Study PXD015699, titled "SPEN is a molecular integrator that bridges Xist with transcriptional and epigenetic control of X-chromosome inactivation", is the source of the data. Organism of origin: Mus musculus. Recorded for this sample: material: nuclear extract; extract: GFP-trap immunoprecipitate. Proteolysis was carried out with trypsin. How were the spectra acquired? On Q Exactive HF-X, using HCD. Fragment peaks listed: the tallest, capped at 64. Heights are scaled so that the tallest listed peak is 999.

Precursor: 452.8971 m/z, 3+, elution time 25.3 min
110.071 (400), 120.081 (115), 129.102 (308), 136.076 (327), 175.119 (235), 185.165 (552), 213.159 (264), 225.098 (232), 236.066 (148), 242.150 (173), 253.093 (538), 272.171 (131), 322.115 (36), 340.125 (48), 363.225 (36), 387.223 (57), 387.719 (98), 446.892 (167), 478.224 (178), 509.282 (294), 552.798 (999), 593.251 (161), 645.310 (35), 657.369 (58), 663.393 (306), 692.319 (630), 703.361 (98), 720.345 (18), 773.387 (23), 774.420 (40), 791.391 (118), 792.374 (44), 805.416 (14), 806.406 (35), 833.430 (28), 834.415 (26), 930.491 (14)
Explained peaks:
- 552.80: y10^2+
- 253.09: b2
- 110.07: imm(H)
- 509.28: y9^2+
- 175.12: y1
- 225.10: a2
- 446.89: precursor-H2O^3+
- 272.17: y2
- 120.08: imm(F)
- 657.37: y6
- 340.13: b3
- 322.12: b3-H2O
Best candidate: DHSGFRGNTIPR 0.90
Modified residues: none; Formula: C57H89N21O18; Share of listed intensity explained: 47%; Bonds covered: 5 of 11; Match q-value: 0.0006; Protein: La-related protein 4 (Larp4, Q8BWW4); Protein positions: 670-681; Organism: Mus musculus; Neutral mass: 1355.669 Da
Further peaks fit a co-eluting peptide: IVVDSESR, charge 2, m/z 452.74; its peaks: b2 213.16, y4 478.22, y5 593.25, y6 692.32, y7 791.39